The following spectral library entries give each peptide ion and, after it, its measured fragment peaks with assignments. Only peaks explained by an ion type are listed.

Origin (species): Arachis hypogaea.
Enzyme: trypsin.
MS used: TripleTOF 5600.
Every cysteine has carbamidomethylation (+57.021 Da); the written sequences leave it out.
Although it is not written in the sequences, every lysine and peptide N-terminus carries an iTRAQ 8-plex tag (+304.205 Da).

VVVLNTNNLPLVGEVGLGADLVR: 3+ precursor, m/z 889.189
175.118 -> I=30 = y1+
183.149 -> I=48 = int. LP-CO
198.087 -> I=7 = int. NT-H2O
211.144 -> I=43 = int. LP
216.097 -> I=12 = int. NT
244.092 -> I=10 = int. GAD
274.184 -> I=9 = y2+
305.211 -> I=20 = whole tag
310.214 -> I=11 = int. PLV
387.271 -> I=42 = y3+
404.278 -> I=97 = b1+
496.274 -> I=10 = int. PLVGE
502.308 -> I=8 = y4+
503.346 -> I=97 = b2+
602.417 -> I=100 = b3+
630.362 -> I=38 = y6+
715.506 -> I=65 = b4+
743.437 -> I=9 = y7+
800.465 -> I=48 = y8+
829.534 -> I=27 = b5+
899.536 -> I=29 = y9+
930.604 -> I=13 = b6+
1028.562 -> I=9 = y10+
1044.655 -> I=8 = b7+
1085.610 -> I=77 = y11+
1141.650 -> I=12 = b8-NH3+
1158.678 -> I=26 = b8+
1184.671 -> I=20 = y12+
1271.768 -> I=22 = b9+
1394.800 -> I=67 = y14+
Estimated probability: 0.99

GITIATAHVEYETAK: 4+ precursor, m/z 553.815
110.072 -> I=85 = H immonium
136.076 -> I=51 = Y immonium
305.213 -> I=25 = whole tag
362.232 -> I=48 = b1+
447.316 -> I=13 = a2+
451.312 -> I=100 = y1+
475.311 -> I=35 = b2+
522.361 -> I=13 = y2+
548.372 -> I=20 = a3+
558.361 -> I=12 = b3-H2O+
563.303 -> I=13 = y7-H2O++
576.370 -> I=14 = b3+
623.393 -> I=11 = y3+
795.440 -> I=16 = b12++
843.527 -> I=17 = b6-H2O+
932.582 -> I=21 = b7+
1069.609 -> I=19 = b8+
1168.713 -> I=14 = b9+
1297.762 -> I=12 = b10+
Estimated probability: 0.99

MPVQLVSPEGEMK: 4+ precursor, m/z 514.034
102.057 -> I=6 = E immonium
104.052 -> I=9 = M immonium
284.123 -> I=9 = int. PEG
408.250 -> I=10 = a1+
436.250 -> I=100 = b1+
451.322 -> I=60 = y1+
541.273 -> I=5 = y7++
582.362 -> I=13 = y2+
632.374 -> I=22 = b3+
760.444 -> I=13 = b4+
768.427 -> I=6 = y4+
873.524 -> I=10 = b5+
897.467 -> I=7 = y5+
972.582 -> I=9 = b6+
994.518 -> I=8 = y6+
Estimated probability: 0.99